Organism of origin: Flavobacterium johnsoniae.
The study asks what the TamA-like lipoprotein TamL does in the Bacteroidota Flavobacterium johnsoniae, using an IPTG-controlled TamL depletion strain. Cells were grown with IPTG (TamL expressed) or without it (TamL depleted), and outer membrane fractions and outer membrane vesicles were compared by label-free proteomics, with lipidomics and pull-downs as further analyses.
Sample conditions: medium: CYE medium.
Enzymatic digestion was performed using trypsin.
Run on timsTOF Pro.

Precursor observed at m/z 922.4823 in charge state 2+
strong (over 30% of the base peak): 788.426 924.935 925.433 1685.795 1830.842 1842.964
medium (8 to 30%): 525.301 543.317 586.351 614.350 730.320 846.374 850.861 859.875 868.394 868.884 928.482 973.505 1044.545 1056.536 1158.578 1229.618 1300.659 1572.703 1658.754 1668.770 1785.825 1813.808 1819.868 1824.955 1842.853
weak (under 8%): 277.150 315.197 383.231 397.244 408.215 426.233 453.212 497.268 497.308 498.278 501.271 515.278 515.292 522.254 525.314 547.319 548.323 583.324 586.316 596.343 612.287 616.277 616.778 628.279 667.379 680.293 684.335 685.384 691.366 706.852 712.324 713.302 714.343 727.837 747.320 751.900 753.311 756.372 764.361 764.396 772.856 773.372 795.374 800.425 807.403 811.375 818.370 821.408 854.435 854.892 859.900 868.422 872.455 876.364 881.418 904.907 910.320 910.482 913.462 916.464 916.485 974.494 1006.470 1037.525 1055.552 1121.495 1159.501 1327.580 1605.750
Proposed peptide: VSGVSIAANAGQPGSASTIR isolated at M+1, 0.90
Chemical formula: C76H131N25O28
Explained intensity: 34%
Cleavages seen: 11 of 19
From protein: TonB-linked outer membrane protein, SusC/RagA family (SAMN05444388_101374, A0A1M5GE35)
Location: 146-165
Peak annotations:
  525.30 b6-H2O
  543.32 b6
  547.32 y5
  548.32 y5 M+1
  596.34 b7-H2O
  614.35 b7
  667.38 b8-H2O
  685.38 b8
  691.37 y7
  788.43 y8
  800.43 y17 2+
  872.46 y19 2+
  913.46 precursor-NH3 2+
  916.49 y9
  973.51 y10
  1037.53 b12-H2O
  1044.55 y11
  1055.55 b12
  1158.58 y12
  1229.62 y13
  1300.66 y14
  1842.96 precursor